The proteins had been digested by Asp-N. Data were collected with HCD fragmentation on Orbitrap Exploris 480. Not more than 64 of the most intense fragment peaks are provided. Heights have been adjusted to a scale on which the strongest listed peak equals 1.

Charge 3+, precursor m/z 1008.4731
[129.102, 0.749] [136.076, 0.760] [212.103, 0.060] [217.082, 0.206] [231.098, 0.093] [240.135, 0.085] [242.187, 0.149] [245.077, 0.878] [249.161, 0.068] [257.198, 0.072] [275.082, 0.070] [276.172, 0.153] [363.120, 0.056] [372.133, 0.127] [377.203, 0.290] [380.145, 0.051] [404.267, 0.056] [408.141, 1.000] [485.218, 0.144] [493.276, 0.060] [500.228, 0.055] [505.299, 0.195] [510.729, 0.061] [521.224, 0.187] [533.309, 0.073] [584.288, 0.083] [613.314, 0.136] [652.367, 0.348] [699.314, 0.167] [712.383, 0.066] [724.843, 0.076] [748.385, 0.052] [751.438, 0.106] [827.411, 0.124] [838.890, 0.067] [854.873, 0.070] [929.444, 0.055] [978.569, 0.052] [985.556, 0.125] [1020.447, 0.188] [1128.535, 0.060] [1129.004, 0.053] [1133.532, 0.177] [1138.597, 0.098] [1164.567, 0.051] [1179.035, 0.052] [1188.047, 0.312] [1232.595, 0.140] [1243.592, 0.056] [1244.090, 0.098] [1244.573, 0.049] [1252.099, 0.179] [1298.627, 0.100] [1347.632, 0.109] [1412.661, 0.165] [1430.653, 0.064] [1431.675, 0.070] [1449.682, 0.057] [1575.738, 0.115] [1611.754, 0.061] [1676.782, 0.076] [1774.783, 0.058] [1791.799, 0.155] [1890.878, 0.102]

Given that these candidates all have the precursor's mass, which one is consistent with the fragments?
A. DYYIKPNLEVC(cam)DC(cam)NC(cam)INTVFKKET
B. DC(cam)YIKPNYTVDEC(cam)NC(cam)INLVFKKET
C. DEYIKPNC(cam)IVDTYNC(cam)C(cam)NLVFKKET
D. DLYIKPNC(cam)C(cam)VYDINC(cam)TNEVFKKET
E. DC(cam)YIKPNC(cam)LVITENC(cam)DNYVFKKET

DEYIKPNC(cam)IVDTYNC(cam)C(cam)NLVFKKET, labeled C. For the b and y ions, the match counts are 4 for A, 5 for B, 25 for C, 4 for D and 4 for E.

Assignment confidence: 99%
Ion assignments: 136.08 immonium Y; 212.10 PN internal; 217.08 a2; 231.10 y2-H2O; 242.19 IK internal; 245.08 b2; 257.20 KK internal; 275.08 NC(cam) internal; 276.17 FK internal; 372.13 PNC(cam) internal; 377.20 y3; 380.15 a3; 404.27 FKK internal; 408.14 b3; 485.22 PNC(cam)I internal; 500.23 KPNC(cam) internal; 505.30 y4; 510.73 b8++; 521.22 b4; 533.31 FKKE internal; 584.29 PNC(cam)IV internal; 652.37 y5; 699.31 PNC(cam)IVD internal; 724.84 b12++; 751.44 y6; 838.89 y13++; 854.87 b14-NH3++; 978.57 y8; 1020.45 b8; 1133.53 b9; 1138.60 y9; 1179.04 y19-H2O++; 1188.05 y19++; 1232.60 b10; 1243.59 y20-NH3++; 1244.09 y20-NH3++ isotope; 1252.10 y20++; 1298.63 y10; 1347.63 b11; 1412.66 y11; 1430.65 b12-H2O; 1575.74 y12; 1611.75 b13; 1676.78 y13; 1774.78 y14-NH3; 1791.80 y14; 1890.88 y15